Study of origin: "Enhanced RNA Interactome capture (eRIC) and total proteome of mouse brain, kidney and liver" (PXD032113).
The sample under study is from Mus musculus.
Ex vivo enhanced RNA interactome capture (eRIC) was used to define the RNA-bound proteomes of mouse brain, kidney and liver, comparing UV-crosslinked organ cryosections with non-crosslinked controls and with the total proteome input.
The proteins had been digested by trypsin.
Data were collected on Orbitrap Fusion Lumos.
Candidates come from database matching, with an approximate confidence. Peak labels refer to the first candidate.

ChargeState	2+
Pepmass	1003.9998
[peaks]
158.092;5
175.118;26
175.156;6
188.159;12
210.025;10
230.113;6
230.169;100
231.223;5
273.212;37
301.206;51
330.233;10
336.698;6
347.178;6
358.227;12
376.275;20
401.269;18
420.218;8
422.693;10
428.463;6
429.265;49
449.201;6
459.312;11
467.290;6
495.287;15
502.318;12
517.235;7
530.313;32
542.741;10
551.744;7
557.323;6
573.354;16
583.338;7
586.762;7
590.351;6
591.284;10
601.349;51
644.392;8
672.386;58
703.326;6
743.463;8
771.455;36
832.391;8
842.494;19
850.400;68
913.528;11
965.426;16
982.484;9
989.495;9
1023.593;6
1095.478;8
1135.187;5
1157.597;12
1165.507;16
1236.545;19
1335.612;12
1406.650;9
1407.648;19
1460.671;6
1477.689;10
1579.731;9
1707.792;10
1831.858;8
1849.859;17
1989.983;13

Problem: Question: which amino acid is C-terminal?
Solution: Arginine, symbol R.

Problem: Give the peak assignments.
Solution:
175.12: y1 +R
420.22: y4 +SAS
591.28: y6 +GN
850.40: y9 +TAS
965.43: y10 +D
1165.51: y12 +AE
1236.55: y13 +A
1335.61: y14 +V
1406.65: y15 +A
1477.69: y16 +A
301.21: b1 +(tmt)-A
429.27: b2 +Q
530.31: b3 +T
601.35: b4 +A
672.39: b5 +A
771.46: b6 +V
842.49: b7 +A
913.53: b8 +A
1157.60: b10 +ED
158.09: y1-NH3
517.24: y5-NH3
832.39: y9-H2O
1460.67: y16-NH3
583.34: b4-H2O
273.21: a1
401.27: a2
502.32: a3
573.35: a4
644.39: a5
743.46: a6
230.11: internal QT
230.17: tag ion

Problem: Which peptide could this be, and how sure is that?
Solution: (tmt)-AQTAAVAAEDTASGNSASR
Estimated confidence: high, 99%
Other contenders: none in contention

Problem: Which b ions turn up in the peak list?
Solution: b1, b2, b3, b4, b5, b6, b7, b8 and b10.

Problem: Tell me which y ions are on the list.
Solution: y1, y4, y6, y9, y10, y12, y13, y14, y15 and y16.

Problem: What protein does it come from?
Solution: 3'-5' exoribonuclease HELZ2 (Helz2, E9QAM5), residues 1252 to 1270 (shared; other genes: 1).

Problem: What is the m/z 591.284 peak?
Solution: That peak, m/z 591.284, is y6: the last 6 residues (GNSASR), charge 1+.